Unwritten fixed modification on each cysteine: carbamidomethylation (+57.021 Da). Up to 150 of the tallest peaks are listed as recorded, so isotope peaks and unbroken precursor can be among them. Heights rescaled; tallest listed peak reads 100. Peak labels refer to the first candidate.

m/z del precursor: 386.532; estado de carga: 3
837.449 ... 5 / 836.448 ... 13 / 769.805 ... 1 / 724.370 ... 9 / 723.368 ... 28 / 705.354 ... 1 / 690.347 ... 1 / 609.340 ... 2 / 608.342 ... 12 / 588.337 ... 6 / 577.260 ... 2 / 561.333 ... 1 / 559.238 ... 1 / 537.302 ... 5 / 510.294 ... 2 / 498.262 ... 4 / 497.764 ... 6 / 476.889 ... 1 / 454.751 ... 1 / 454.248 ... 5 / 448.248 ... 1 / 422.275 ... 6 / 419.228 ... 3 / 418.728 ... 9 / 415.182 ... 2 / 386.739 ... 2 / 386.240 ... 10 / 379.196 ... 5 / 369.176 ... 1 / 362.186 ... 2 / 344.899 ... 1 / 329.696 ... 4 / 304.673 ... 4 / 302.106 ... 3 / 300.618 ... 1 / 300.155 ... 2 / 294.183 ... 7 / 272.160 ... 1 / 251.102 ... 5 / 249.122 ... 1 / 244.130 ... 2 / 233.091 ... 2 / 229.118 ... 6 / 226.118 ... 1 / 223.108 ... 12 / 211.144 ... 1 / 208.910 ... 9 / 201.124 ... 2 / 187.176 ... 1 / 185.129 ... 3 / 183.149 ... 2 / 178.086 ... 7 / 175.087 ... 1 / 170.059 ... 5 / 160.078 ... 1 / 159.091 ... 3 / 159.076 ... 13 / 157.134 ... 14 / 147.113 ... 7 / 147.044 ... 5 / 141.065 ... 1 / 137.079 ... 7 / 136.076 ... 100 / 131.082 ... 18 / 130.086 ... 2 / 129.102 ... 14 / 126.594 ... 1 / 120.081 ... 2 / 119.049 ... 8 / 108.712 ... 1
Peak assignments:
147.113,y1 +K
294.183,y2 +F
422.275,y3 +K
537.302,y4 +D
608.342,y5 +A
304.673,y5^2+
723.368,y6 +D
362.186,y6^2+
836.448,y7 +L
418.728,y7^2+
454.248,y8^2+ +A
497.764,y9^2+ +S
251.102,b2 +YS
129.102,y1-18
130.086,y1-17
705.354,y6-18
233.091,b2-18
223.108,a2
131.082,SA-28 internal
141.065,SA-18 internal
157.134,AL-28 internal
159.076,SA internal
185.129,AL internal
201.124,LD-28 internal
229.118,LD internal
244.130,DK internal
272.160,SAL internal
300.155,ALD internal
415.182,LDAD internal
120.081,imm(F)
136.076,imm(Y)
137.079,imm(Y) iso1
160.078,SA internal iso1
419.228,y7^2+ iso1
454.751,y8^2+ iso1
498.262,y9^2+ iso1
724.370,y6 iso1
837.449,y7 iso1
Suggested sequence: YSALDADKFK
ID confidence: very high
Formula: C53H80N12O17 | Calculated mass: 1156.5764 Da | Bonds covered: 9 of 9 | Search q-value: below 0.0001 | From protein: Oxidoreductase (BSQ49_00865, A0A3Q8CJH6) | Location: 215-224 | Species: Liquorilactobacillus hordei | Measured neutral mass: 1156.574 Da

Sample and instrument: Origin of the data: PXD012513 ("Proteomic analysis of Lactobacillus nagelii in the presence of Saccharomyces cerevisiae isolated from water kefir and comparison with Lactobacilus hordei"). Sample conditions: organism: Liquorilactobacillus hordei; strain: TMW 1.1822; material: whole culture cells; treatment: none (single culture); time: 10 hour; medium: water kefir medium. Proteins were cut into peptides with trypsin. Peptides were fragmented with HCD and the spectra were recorded on Q Exactive HF.